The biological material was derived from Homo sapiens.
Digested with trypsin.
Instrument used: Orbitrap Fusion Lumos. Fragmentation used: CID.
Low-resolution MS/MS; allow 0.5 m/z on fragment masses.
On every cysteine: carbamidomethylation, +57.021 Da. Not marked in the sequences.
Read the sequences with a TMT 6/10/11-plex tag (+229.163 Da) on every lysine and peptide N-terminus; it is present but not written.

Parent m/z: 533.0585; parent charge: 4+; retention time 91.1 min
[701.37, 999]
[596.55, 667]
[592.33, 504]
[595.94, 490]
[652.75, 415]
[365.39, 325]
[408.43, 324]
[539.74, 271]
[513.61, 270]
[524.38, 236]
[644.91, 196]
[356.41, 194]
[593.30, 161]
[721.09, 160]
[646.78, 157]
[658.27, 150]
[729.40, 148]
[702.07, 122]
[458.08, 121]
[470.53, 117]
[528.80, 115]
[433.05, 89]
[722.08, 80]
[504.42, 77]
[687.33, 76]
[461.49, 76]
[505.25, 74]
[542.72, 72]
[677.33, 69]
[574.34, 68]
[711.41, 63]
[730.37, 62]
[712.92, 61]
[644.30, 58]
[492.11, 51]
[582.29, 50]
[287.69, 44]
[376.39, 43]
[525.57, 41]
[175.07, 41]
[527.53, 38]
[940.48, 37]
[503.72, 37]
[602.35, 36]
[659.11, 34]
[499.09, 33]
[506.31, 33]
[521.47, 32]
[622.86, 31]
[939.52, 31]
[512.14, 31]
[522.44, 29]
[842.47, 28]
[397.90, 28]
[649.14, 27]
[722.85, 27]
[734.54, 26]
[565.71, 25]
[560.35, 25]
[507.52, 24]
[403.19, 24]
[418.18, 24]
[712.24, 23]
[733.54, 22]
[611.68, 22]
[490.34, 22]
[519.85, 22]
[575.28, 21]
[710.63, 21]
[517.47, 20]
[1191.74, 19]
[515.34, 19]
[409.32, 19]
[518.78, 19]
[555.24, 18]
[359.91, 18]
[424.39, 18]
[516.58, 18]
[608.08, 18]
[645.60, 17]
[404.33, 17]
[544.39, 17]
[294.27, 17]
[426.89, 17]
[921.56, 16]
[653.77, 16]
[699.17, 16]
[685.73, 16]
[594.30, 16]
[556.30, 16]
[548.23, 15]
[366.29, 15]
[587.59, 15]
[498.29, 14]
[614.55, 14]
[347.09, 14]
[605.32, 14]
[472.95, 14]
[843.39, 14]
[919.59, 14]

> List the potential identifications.
KIDVYLPLHSSQDR
Estimated confidence: 99%
Competing matches: none close

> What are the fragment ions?
175.07 = y1, 418.18 = y3, 592.33 = y5, 729.40 = y6, 365.39 = y6^2, 842.47 = y7, 939.52 = y8, 470.53 = y8^2, 658.27 = y11^2, 408.43 = b3^2, 458.08 = b4^2, 539.74 = b5^2, 595.94 = b6^2, 644.91 = b7^2, 701.37 = b8^2, 513.61 = b9^3, 652.75 = b13^3, 574.34 = y5-18, 711.41 = y6-18, 433.05 = y11-18^3, 528.80 = precursor-18^4, 593.30 = y5 isotope, 712.24 = y6-18 isotope, 730.37 = y6 isotope, 843.39 = y7 isotope

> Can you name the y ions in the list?
y1, y3, y5, y6, y7, y8 and y11.

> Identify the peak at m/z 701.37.
m/z 701.37: b8^2, the first 8 residues (KIDVYLPL), charge 2+.

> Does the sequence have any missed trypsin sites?
Yes, 1; the enzyme did not cut after K1.

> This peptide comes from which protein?
Target of rapamycin complex 2 subunit MAPKAP1 (MAPKAP1, Q9BPZ7), residues 176 to 189.